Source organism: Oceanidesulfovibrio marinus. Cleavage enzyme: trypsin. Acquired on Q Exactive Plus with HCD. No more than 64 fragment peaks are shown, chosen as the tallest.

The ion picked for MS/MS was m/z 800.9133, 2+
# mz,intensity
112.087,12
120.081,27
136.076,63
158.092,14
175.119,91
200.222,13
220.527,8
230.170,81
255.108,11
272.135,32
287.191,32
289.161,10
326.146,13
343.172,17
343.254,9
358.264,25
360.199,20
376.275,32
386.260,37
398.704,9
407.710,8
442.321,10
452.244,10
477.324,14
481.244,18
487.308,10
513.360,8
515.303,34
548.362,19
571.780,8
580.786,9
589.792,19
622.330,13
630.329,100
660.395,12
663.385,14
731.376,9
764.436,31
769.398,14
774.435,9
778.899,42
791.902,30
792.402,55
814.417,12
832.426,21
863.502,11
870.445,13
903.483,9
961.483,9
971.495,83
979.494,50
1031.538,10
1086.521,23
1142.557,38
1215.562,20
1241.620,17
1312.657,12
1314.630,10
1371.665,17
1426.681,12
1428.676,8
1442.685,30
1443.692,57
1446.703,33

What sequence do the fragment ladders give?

The precursor has m/z 800.9133 and charge 2+, which gives a neutral mass of 1599.812 Da.

Starting from water plus a proton (19.018), the y series reads from the C-terminus:
y1 175.119: +156.101 = R
y2 289.161: +114.042 = N
y3 360.199: +71.038 = A
y5 622.330: +262.131 = a gap consistent with V + Y
y6 769.398: +147.068 = F
y7 870.445: +101.047 = T
y8 971.495: +101.050 = T
y9 1086.521: +115.026 = D
y10 1215.562: +129.041 = E
y11 1314.630: +99.068 = V
Whole peptide (MH+) minus the last y ion: 286.19 = G with the terminal +229.16

b ladder (N-terminus first), start = proton (1.007):
b1 287.191: +286.184 = G with the terminal +229.16
b2 386.260: +99.069 = V
b3 515.303: +129.043 = E
b4 630.329: +115.026 = D
b5 731.376: +101.047 = T
b6 832.426: +101.050 = T
b7 979.494: +147.068 = F
b8 1142.557: +163.063 = Y
b9 1241.620: +99.063 = V
b10 1312.657: +71.037 = A
End of the b ladder to MH+ - H2O: 270.15 = a gap consistent with N + R

Match = (+229.16)-GVEDTTFYVANR, mass (calc.) = 1599.810 Da.

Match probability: 99%
Fragment assignments: 630.329 = b4; 175.119 = y1; 971.495 = y8; 230.170 = cleaved tag; 136.076 = Imm-Y; 792.402 = parent-NH3++; 979.494 = b7; 1142.557 = b8; 386.260 = b2; 515.303 = b3; 272.135 = y2-NH3; 287.191 = b1; 791.902 = parent-H2O++; 120.081 = Imm-F; 358.264 = a2; 1086.521 = y9; 832.426 = b6; 360.199 = y3; 1215.562 = y10; 481.244 = internal FYVA; 343.172 = y3-NH3; 1241.620 = b9; 158.092 = y1-NH3; 769.398 = y6; 622.330 = y5; 870.445 = y7; 814.417 = b6-H2O; 112.087 = Imm-R-NH3; 1312.657 = b10; 289.161 = y2; 1314.630 = y11; 487.308 = a3; 731.376 = b5; 961.483 = b7-H2O